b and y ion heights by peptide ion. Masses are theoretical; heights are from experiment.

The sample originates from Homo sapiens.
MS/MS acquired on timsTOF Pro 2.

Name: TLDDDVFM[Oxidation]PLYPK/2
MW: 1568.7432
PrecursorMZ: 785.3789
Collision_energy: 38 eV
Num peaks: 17
215.139 47 b2
244.166 67 y2
407.229 71 y3
445.193 37 b4
560.220 63 b5
617.366 100 y5
659.288 69 b6
764.401 67 y6
806.357 42 b7
911.470 33 y7
953.392 37 b8
1010.538 34 y8
1050.445 37 b9
1125.565 26 y9
1163.529 28 b10
1240.592 22 y10
1355.619 38 y11

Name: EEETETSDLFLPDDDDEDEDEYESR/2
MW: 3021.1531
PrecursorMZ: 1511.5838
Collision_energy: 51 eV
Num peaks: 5
683.299 83 y5
719.273 100 b6
1181.484 50 b10
1294.568 56 b11
1506.648 71 b13

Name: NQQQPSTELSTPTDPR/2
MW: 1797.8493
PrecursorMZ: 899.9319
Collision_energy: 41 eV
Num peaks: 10
272.172 100 y2
371.167 96 b3
499.226 93 b4
585.299 52 y5
683.311 60 b6
686.347 71 y6
886.463 55 y8
1116.553 35 y10
1300.638 35 y12
1428.697 47 y13